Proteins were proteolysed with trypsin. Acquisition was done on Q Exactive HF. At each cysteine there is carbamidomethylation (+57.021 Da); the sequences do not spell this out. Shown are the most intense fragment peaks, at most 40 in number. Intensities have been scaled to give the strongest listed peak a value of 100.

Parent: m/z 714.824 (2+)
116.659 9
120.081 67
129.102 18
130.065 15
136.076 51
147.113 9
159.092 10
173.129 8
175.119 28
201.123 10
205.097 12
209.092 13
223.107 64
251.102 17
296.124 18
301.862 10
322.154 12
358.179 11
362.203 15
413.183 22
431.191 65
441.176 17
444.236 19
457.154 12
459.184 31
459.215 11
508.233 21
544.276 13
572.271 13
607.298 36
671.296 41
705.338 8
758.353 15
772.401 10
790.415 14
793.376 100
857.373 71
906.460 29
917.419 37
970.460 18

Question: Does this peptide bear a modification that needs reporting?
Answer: Yes, record cyclisation to pyroglutamate on the N-terminus and oxidation on M9.

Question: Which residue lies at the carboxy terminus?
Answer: R = arginine.

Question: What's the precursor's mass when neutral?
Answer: 1427.633 Da, found by subtracting 1.00728 from the m/z and multiplying the difference by 2.

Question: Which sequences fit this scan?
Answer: (-17.03)-QPSYIWYWM(+15.99)R, probability 99%

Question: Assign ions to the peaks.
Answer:
immonium Y 136.076
immonium W 159.092
y1 175.119
b2 209.092
b3 296.124
y2 322.154
a4 431.191
b4-H2O 441.176
y3-CH4SO 444.236
b4 459.184
y3 508.233
a5 544.276
b5 572.271
y4-CH4SO 607.298
y4 671.296
b6 758.353
y5-CH4SO 793.376
y5 857.373
y6-CH4SO 906.460
y6 970.460

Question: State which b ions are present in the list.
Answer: b2, b3, b4, b5 and b6.

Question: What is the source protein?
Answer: Disintegrin and metalloproteinase domain-containing protein 9 (ADAM9, A0A2B4RAW4), residues 1164 to 1173.